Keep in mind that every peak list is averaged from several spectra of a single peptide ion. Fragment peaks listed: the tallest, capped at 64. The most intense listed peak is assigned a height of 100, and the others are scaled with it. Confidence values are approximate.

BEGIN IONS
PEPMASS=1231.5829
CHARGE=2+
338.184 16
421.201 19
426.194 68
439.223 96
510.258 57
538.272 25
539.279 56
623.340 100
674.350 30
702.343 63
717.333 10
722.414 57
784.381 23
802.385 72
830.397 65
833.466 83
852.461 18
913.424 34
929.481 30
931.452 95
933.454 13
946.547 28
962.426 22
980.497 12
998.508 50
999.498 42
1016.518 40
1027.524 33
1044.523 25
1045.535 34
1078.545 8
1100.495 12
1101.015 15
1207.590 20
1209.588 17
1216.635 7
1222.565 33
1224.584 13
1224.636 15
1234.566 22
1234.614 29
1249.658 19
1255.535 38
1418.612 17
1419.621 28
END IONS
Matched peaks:
- y2+, 338.18
- y3+, 439.22
- y4+, 510.26
- y5+, 623.34
- y6+, 722.41
- y8+, 980.50
- y10+, 1255.54
- y11+, 1418.61
- y15++, 962.43
- y17++, 1100.50
- b3+, 426.19
- b4+, 539.28
- b5+, 702.34
- b6+, 830.40
- b7+, 931.45
- b8+, 1044.52
- b9+, 1207.59
- b7-H2O+, 913.42
- b8-NH3+, 1027.52
- a5+, 674.35
- a8+, 1016.52
- prec-H2O++, 1222.57
- y17++ iso1, 1101.02
- y11+ iso1, 1419.62
Putative peptide: VYYIYQTLYDC(cam)EEVLATYR
Confidence: secure, 99%
Runners-up: nothing close
Modifications: carbamidomethylation on C11; Intensity explained: 64%

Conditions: Material from Zea mays was analysed. Fragment ions were generated by CID.